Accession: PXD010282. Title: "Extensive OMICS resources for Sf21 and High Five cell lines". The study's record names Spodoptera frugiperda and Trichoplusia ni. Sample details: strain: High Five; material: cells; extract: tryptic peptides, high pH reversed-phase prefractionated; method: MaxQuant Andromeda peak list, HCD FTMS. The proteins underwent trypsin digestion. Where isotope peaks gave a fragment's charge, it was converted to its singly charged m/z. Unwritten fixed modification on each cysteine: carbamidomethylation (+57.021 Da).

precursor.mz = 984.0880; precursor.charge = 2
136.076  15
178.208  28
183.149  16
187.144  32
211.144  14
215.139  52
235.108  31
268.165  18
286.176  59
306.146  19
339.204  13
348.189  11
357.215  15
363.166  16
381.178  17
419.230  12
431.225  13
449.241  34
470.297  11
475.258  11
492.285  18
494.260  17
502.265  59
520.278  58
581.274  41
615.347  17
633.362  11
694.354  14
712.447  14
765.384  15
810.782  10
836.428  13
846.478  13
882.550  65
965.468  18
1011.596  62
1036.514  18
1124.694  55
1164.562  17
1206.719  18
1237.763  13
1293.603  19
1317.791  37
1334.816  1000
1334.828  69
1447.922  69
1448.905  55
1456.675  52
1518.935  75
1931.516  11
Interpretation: TLAYALPIIEGLQAIRPK (99%)
PTMs: none; Calculated monoisotopic mass: 1966.1615 Da; Matched intensity: 76%; Residues the ladder does not order: T1-L2, G11-L12, Q13-K18
Annotation: y12 at 1334.82, y14 at 1518.94, y8 at 882.55, y9 at 1011.60, b5-H2O at 502.27, b3 at 286.18, b5 at 520.28, y10 at 1124.69, b2 at 215.14, y12-NH3 at 1317.79, b4 at 449.24, a2 at 187.14, int. AY at 235.11, int. AYA at 306.15, a5 at 492.29, b3-H2O at 268.17, b6-H2O at 615.35, int. LP-CO at 183.15, immonium Y at 136.08, y6 at 712.45, int. LP at 211.14, b4-H2O at 431.23, y11 at 1237.76, int. LAYA at 419.23, int. LAY at 348.19, b6 at 633.36